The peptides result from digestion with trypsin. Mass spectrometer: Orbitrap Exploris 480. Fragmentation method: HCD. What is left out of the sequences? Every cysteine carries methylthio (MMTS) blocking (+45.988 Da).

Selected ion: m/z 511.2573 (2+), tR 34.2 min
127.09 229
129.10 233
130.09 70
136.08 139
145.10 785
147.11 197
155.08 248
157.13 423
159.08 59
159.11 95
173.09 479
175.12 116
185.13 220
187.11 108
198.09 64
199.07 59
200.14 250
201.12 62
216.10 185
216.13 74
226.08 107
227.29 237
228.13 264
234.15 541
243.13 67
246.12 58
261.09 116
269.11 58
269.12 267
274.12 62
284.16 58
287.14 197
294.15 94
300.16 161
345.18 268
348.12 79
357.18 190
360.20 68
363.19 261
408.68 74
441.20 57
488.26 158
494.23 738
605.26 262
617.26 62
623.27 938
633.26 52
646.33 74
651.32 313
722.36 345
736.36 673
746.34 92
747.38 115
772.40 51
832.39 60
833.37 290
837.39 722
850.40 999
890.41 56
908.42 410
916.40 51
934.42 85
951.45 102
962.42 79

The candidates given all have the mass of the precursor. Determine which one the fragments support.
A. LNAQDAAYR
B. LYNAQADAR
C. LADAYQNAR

LADAYQNAR (C). Matched ions (b and y): 3 for A, 2 for B and 9 for C.

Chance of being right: 99%
Ions assigned: Imm-Y at 136.08, a2 at 157.13, y1 at 175.12, b2 at 185.13, b3 at 300.16, y3 at 360.20, y4 at 488.26, y5 at 651.32, y6 at 722.36, y7 at 837.39, y8-H2O at 890.41, y8 at 908.42